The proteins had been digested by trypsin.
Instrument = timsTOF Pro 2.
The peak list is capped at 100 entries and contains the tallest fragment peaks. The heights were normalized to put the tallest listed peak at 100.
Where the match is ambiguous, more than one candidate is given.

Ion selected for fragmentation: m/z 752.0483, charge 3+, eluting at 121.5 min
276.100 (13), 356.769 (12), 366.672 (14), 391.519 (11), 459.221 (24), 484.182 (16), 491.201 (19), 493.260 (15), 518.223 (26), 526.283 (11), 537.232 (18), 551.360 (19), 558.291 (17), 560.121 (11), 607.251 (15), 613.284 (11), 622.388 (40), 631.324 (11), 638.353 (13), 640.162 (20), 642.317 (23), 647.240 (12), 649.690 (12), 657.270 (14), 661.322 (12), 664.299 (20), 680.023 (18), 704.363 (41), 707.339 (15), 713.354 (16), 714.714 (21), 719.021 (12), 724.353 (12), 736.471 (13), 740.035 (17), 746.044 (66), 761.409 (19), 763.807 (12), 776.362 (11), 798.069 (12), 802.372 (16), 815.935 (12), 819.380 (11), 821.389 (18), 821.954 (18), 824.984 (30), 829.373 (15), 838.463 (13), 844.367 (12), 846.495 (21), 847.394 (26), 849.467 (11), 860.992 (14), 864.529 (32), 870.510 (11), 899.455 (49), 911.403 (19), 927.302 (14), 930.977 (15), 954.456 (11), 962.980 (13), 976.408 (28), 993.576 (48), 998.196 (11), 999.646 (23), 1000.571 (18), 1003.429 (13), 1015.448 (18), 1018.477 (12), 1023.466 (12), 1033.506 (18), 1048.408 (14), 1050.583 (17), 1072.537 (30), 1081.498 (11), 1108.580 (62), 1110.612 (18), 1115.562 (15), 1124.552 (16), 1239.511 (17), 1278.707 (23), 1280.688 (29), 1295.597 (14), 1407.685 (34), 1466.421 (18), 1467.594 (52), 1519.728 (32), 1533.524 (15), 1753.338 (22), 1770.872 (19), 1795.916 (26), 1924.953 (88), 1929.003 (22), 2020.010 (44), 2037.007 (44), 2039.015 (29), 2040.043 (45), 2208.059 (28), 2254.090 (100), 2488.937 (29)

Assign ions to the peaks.
y4 (551.360), y5 (622.388), y7 (864.529), y8 (993.576), y9 (1108.580), y11 (1278.707), y12 2+ (704.363), y15 (1795.916), y16 (1924.953), y16 2+ (962.980), y17 3+ (680.023), b7 (847.394), y7-H2O (846.495), y14-H2O 2+ (815.935), y16-NH3 2+ (954.456), y17-H2O (2020.010), b7-H2O (829.373), b9-H2O (1015.448), precursor-H2O 3+ (746.044)

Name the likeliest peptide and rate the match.
TDLEM[+15.9949]QIEGLN[+0.9840]EELAYLKK (99%)